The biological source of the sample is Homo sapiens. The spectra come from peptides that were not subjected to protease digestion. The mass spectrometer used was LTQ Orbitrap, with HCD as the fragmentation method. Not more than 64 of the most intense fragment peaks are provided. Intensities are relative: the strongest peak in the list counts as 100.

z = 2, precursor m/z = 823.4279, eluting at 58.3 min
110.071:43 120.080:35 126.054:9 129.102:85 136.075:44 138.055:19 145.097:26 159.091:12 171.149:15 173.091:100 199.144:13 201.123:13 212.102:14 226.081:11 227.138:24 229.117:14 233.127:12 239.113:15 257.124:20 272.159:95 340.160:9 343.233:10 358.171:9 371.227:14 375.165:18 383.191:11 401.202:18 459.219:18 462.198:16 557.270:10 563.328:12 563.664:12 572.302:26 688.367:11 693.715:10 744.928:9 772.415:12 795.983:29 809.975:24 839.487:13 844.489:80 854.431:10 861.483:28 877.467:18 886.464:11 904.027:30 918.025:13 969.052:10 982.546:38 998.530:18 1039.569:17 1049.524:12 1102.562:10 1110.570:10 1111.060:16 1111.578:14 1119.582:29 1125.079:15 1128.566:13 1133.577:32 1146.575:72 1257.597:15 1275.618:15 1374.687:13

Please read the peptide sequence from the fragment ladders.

With m/z 823.4279 and charge 2+, the precursor has a neutral mass of 1644.841 Da.

y series, read from the C-terminus, beginning at water plus a proton (19.018):
y2 257.124: +238.106 = a gap that may be H + T (this step gives no order)
y3 358.171: +101.047 = T
y4 459.219: +101.048 = T
y5 572.302: +113.083 = L/I
y7 772.415: +200.113 = a gap that may be L/I + S, or T + V (this step gives no order)
y8 886.464: +114.049 = N
y9 1049.524: +163.060 = Y
y10 1146.575: +97.051 = P
y11 1275.618: +129.043 = E
y12 1374.687: +99.069 = V
MH+ - last y ion: 271.16 = a gap, not read here

In the b series, reading runs from the N-terminus and begins at a proton (1.007):
b2 173.091: +172.084 = a gap that may be A + T (this step gives no order)
b3 272.159: +99.068 = V
b4 371.227: +99.068 = V

Putting the steps together: [172.084]VVEPYN[200.113]LTT[238.106]. This is not a full sequence. Leu and Ile weigh the same, so both are written L.

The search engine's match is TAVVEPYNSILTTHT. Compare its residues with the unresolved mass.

172.084 Da is TA, whose residues add up to 172.085.
200.113 Da is SI, whose residues add up to 200.116.
238.106 Da is HT, whose residues add up to 238.107.
The peptide's calculated mass is 1644.836 Da.

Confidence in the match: 0.99
Peak assignments:
y2 257.124
y3 358.171
y4 459.219
y5 572.302
y7 772.415
y8 886.464
y9 1049.524
y10 1146.575
y11 1275.618
y12 1374.687
b2 173.091
b3 272.159
b4 371.227
y2-H2O 239.113
y3-H2O 340.160
y10-H2O 1128.566
y11-H2O 1257.597
a2 145.097
a4 343.233
int. VV-CO 171.149
int. VV 199.144
int. SI 201.123
int. VE 229.117
int. PYN 375.165
int. PYNS 462.198
int. PYNSIL 688.367
immonium H 110.071
immonium Y 136.075